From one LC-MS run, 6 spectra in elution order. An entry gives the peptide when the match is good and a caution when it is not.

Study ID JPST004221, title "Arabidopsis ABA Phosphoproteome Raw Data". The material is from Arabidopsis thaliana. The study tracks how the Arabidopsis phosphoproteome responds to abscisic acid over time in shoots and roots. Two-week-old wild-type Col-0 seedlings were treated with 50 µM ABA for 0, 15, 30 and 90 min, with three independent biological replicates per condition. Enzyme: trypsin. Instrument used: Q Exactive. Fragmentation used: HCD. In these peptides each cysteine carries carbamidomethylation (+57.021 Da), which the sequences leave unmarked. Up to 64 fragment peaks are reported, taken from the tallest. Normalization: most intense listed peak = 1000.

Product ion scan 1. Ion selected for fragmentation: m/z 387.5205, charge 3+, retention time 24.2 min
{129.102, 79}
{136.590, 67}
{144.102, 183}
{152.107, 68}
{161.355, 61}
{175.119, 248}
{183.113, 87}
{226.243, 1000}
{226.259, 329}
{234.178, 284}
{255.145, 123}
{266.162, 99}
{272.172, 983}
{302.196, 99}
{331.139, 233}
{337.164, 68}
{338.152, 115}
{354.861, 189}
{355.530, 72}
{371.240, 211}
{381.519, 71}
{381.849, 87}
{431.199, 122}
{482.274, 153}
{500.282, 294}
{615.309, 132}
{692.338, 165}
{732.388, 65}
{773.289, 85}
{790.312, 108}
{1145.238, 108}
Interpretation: KHS(+79.97)LDEVPR - high, 99%
Precursor neutral mass: 1159.540 Da
Annotated peaks:
| m/z | ion |
|---|---|
| 136.59 | y2^2 |
| 175.12 | y1 |
| 255.15 | y2-NH3 |
| 266.16 | b2 |
| 272.17 | y2 |
| 331.14 | b5^2 |
| 354.86 | parent-H3PO4^3 |
| 371.24 | y3 |
| 381.52 | parent-H2O^3 |
| 381.85 | parent-H2O^3 iso1 |
| 482.27 | y4-H2O |
| 500.28 | y4 |
| 615.31 | y5 |
| 692.34 | b6-H3PO4 |
| 773.29 | b6-NH3 |
| 790.31 | b6 |

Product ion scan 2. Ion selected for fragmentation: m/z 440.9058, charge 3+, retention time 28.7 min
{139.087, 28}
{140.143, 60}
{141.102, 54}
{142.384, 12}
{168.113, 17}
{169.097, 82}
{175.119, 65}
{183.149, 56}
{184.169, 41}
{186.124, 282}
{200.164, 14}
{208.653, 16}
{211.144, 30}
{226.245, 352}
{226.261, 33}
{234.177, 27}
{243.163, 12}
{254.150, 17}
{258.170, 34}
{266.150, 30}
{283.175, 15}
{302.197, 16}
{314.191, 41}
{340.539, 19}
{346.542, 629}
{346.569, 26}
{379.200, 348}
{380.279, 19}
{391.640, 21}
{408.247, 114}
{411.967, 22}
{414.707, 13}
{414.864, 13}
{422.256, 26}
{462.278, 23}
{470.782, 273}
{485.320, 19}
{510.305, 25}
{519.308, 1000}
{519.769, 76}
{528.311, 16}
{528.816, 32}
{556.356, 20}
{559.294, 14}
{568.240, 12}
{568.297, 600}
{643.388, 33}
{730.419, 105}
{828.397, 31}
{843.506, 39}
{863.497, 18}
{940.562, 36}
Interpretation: GKPPLSSAS(+79.97)LKR - fairly high, 95%
Precursor neutral mass: 1319.696 Da
Annotated peaks:
| m/z | ion |
|---|---|
| 168.11 | b2-H2O |
| 169.10 | b2-NH3 |
| 175.12 | y1 |
| 183.15 | PL-CO internal |
| 186.12 | b2 |
| 208.65 | y3^2 |
| 211.14 | PL internal |
| 243.16 | y4-H3PO4^2 |
| 266.15 | b3-NH3 |
| 283.18 | b3 |
| 379.20 | y10^3 |
| 408.25 | parent-H3PO4^3 |
| 422.26 | y8-H3PO4^2 |
| 470.78 | y9-H3PO4^2 |
| 485.32 | y4-H3PO4 |
| 519.31 | y10-H3PO4^2 |
| 519.77 | y9^2 |
| 556.36 | y5-H3PO4 |
| 559.29 | y10-H2O^2 |
| 568.30 | y10^2 |
| 643.39 | y6-H3PO4 |
| 730.42 | y7-H3PO4 |
| 828.40 | y7 |
| 843.51 | y8-H3PO4 |
| 940.56 | y9-H3PO4 |

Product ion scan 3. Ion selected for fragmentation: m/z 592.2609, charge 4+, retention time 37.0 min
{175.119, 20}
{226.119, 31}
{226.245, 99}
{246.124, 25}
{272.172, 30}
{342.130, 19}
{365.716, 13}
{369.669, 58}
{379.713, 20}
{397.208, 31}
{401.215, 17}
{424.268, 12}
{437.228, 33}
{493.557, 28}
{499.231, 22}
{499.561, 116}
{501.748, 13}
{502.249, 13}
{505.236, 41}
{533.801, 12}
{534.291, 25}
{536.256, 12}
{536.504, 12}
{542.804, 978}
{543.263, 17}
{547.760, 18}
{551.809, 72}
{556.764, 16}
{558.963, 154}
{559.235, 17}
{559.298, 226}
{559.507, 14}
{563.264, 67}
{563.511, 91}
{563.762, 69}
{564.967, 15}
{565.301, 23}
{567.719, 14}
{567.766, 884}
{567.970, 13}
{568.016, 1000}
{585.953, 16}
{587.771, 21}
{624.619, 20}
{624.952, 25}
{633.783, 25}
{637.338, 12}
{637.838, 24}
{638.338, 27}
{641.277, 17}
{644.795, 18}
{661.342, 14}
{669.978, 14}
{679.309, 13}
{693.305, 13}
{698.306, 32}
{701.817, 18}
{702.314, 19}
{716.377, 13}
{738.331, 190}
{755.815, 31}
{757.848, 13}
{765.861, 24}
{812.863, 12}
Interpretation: GS(+79.97)FKDKLDEGDNNKPEDYSK - fairly high, 90%
Precursor neutral mass: 2365.014 Da
Annotated peaks:
| m/z | ion |
|---|---|
| 342.13 | PED internal |
| 369.67 | y6^2 |
| 379.71 | b7-H3PO4^2 |
| 397.21 | y3 |
| 437.23 | b8-H3PO4^2 |
| 501.75 | b9-H3PO4^2 |
| 502.25 | b9-H3PO4^2 iso1 |
| 536.26 | y18^4 |
| 536.50 | y18^4 iso1 |
| 547.76 | y9^2 |
| 567.77 | parent-H3PO4^4 |
| 568.02 | parent-H3PO4^4 iso1 |
| 587.77 | b11-H3PO4^2 |
| 633.78 | y11^2 |
| 641.28 | y5 |
| 644.80 | b12-H3PO4^2 |
| 698.31 | y12^2 |
| 701.82 | b13-H3PO4^2 |
| 702.31 | b13-H3PO4^2 iso1 |
| 738.33 | y6 |
| 755.82 | y13^2 |
| 765.86 | b14-H3PO4^2 |

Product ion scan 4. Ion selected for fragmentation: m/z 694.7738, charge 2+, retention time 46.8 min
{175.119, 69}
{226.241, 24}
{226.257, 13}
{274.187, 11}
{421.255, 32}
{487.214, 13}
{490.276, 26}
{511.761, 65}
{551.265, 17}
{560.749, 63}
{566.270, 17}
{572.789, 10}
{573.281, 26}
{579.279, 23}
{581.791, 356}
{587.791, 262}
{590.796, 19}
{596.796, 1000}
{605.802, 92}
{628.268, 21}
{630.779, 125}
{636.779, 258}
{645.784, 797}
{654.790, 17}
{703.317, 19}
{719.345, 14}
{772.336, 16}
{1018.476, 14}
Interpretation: S(+79.97)TFRNDS(+79.97)FVR - low, 50%; ST(+79.97)FRNDS(+79.97)FVR - low, 45%
Positional isomers that this scan does not fully resolve.
Precursor neutral mass: 1387.533 Da
Annotated peaks (top candidate):
| m/z | ion |
|---|---|
| 175.12 | y1 |
| 274.19 | y2 |
| 421.26 | y3 |
| 487.21 | y7^2 |
| 490.28 | y4-H3PO4 |
| 511.76 | y8-H3PO4^2 |
| 560.75 | y8^2 |
| 645.78 | parent-H3PO4^2 |
| 703.32 | b6-H3PO4 |
| 719.35 | y6-H3PO4 |

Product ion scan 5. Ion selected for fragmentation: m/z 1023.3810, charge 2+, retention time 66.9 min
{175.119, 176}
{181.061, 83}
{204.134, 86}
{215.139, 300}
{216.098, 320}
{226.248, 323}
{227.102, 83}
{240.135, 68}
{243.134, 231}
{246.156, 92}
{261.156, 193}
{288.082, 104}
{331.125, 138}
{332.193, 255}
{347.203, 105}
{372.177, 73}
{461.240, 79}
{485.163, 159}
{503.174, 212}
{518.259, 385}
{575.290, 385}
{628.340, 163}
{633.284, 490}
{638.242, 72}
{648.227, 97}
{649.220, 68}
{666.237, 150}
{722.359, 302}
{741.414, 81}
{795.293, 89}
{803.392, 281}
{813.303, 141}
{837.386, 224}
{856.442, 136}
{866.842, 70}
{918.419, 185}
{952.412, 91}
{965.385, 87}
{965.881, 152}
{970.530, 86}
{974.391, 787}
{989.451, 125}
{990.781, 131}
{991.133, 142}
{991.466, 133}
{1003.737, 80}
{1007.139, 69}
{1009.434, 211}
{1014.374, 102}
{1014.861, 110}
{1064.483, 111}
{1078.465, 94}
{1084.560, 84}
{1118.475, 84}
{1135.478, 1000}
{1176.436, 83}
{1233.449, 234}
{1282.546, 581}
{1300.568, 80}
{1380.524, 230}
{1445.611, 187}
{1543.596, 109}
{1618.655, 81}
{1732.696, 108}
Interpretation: SQDGDYFGS(+79.97)GDDFGGNTAR - high, 99%
Precursor neutral mass: 2044.747 Da
Annotated peaks:
| m/z | ion |
|---|---|
| 175.12 | y1 |
| 216.10 | b2 |
| 246.16 | y2 |
| 288.08 | DGD internal |
| 331.13 | b3 |
| 347.20 | y3 |
| 485.16 | b5-H2O |
| 503.17 | b5 |
| 575.29 | y6 |
| 638.24 | a6 |
| 648.23 | b6-H2O |
| 666.24 | b6 |
| 722.36 | y7 |
| 795.29 | b7-H2O |
| 813.30 | b7 |
| 837.39 | y8 |
| 866.84 | y17-H3PO4^2 |
| 952.41 | y9 |
| 974.39 | parent-H3PO4^2 |
| 1009.43 | y10 |
| 1014.37 | parent-H2O^2 |
| 1014.86 | parent-NH3^2 |
| 1078.47 | y11-H3PO4 |
| 1135.48 | y12-H3PO4 |
| 1176.44 | y11 |
| 1233.45 | y12 |
| 1282.55 | y13-H3PO4 |
| 1380.52 | y13 |
| 1445.61 | y14-H3PO4 |
| 1543.60 | y14 |
| 1732.70 | y17-H3PO4 |

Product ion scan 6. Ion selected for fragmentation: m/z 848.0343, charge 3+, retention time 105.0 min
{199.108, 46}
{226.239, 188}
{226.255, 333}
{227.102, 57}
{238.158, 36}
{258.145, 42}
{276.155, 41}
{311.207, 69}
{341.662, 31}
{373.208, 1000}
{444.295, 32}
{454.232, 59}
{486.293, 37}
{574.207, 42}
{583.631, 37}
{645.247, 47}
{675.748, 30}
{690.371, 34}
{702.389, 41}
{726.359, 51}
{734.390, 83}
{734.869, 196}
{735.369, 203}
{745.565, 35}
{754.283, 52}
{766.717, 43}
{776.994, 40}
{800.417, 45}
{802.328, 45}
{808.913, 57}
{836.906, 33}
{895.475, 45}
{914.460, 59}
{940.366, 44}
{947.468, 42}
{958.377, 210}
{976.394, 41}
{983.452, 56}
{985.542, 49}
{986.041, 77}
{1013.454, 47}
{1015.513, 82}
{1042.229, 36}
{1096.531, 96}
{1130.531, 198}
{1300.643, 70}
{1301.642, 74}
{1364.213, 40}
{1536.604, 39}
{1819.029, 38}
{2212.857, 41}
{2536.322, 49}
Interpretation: S(+79.97)SSFSM(+15.99)FGFPAGIDTNNEAIPEK - very low, 30%; SSSFS(+79.97)M(+15.99)FGFPAGIDTNNEAIPEK - very low, 25%; SSS(+79.97)FSM(+15.99)FGFPAGIDTNNEAIPEK - very low, 15%; SS(+79.97)SFSM(+15.99)FGFPAGIDTNNEAIPEK - very low, 15%
Positional isomers that this scan does not fully resolve.
Precursor neutral mass: 2541.081 Da
Annotated peaks (top candidate):
| m/z | ion |
|---|---|
| 199.11 | PE-CO internal |
| 227.10 | PE internal |
| 258.15 | y2-H2O |
| 276.16 | y2 |
| 373.21 | y3 |
| 454.23 | PAGID internal |
| 486.29 | y4 |
| 726.36 | y14-NH3^2 |
| 734.87 | y14^2 |
| 735.37 | y14^2 iso1 |
| 800.42 | y7 |
| 836.91 | y16^2 |
| 914.46 | y8 |
| 976.39 | b9-H3PO4 |
| 1015.51 | y9 |
| 1130.53 | y10 |
| 1300.64 | y12 |
| 1301.64 | y12 iso1 |